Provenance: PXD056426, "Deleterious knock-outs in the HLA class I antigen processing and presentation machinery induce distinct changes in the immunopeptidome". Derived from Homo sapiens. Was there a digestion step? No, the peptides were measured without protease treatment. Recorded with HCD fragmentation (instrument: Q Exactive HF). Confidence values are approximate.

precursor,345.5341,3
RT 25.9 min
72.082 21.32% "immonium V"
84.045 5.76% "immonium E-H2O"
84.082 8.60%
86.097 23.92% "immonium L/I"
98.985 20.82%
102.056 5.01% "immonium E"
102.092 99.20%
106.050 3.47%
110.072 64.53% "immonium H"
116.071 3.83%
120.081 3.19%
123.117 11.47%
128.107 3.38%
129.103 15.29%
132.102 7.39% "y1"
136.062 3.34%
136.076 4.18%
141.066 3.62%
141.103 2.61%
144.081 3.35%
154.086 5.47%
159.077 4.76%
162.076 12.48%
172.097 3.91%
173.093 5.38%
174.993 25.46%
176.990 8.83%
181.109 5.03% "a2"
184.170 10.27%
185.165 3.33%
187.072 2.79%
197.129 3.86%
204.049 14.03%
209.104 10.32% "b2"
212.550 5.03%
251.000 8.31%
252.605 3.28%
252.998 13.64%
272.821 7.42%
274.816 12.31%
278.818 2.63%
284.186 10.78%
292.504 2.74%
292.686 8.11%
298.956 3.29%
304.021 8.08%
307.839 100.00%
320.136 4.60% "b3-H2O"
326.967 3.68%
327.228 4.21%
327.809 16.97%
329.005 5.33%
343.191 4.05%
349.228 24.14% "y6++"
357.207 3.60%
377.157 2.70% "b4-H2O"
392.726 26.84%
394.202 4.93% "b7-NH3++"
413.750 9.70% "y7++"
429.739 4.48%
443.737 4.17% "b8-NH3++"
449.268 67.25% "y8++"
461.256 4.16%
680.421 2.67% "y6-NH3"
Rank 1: HAEGPRRVL (high)
Modifications: none
Theoretical neutral mass: 1033.5781 Da
Precursor mass error: +2.3 ppm
From protein: Obscurin-like protein 1 (OBSL1, O75147)
Organism: Homo sapiens
Observed mass: 1033.580 Da